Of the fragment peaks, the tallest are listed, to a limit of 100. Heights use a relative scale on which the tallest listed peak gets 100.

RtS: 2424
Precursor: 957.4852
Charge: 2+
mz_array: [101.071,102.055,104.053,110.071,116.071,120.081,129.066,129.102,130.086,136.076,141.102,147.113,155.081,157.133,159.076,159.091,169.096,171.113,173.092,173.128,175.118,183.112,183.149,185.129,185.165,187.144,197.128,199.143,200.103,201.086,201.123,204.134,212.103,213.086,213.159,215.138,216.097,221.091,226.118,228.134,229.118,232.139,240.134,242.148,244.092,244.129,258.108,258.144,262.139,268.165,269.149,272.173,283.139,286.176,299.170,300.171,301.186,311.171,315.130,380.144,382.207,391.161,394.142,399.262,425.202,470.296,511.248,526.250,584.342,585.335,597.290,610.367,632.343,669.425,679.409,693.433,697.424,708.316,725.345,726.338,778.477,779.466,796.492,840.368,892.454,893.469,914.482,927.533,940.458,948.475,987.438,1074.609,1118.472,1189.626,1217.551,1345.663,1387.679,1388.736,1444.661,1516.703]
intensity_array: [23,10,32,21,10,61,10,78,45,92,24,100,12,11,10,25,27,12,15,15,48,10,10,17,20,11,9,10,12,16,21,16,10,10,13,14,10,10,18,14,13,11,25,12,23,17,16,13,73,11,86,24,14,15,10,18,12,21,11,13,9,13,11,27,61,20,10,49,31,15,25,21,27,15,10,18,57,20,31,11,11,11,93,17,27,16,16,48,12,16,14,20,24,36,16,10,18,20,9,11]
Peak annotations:
- y1 +K, 147.113
- y2 +D, 262.139
- y3 +Y, 425.202
- y4 +T, 526.250
- y5 +A, 597.290
- y6 +Q, 725.345
- y7 +D, 840.368
- y8 +F, 987.438
- y9 +M, 1118.472
- y10 +V, 1217.551
- y12 +NL, 1444.661
- b2 +E(+14.02)K(+14.02), 286.176
- b3 +L, 399.262
- b4 +A, 470.296
- b5 +N, 584.342
- b6 +L, 697.424
- b7 +V, 796.492
- b8 +M, 927.533
- b9 +F, 1074.609
- b10 +D, 1189.626
- y1-H2O, 129.102
- y1-NH3, 130.086
- y2-H2O, 244.129
- y6-NH3, 708.316
- b2-H2O, 268.165
- b2-NH3, 269.149
- b6-H2O, 679.409
- b7-H2O, 778.477
- b7-NH3, 779.466
- a1, 116.071
- a6, 669.425
- parent-H2O²⁺, 948.475
- internal AT-H2O, 155.081
- internal LA-CO, 157.133
- internal AT, 173.092
- internal LA, 185.129
- internal LV-CO, 185.165
- internal QA, 200.103
- internal LV, 213.159
- internal DQ-CO, 216.097
- internal NL, 228.134
- internal DQ, 244.092
- internal LAN, 299.170
- internal DQA, 315.130
- internal TYD, 380.144
- internal FDQ, 391.161
- internal MFD, 394.142
- Q immonium, 101.071
- M immonium, 104.053
- F immonium, 120.081
- Y immonium, 136.076
Sequence: E(+14.02)K(+14.02)LANLVMFDQATYDK - probable
PTMs: methylation on E1 and methylation on K2; Elemental formula: C86H136N20O27S; Error: -2.4 ppm; Explained intensity: 66%; Precursor neutral mass: 1912.956 Da; Residues whose order the peaks leave open: E1-K2

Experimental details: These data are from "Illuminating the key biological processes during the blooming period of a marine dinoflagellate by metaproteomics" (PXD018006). Origin (species): Prorocentrum donghaiense. The sample: material: cells (field phytoplankton); setting: coastal sea, dinoflagellate bloom area; extract: tryptic peptides, high-pH reversed-phase fraction. The digesting enzyme was trypsin. Run on Q Exactive HF, fragmented with HCD.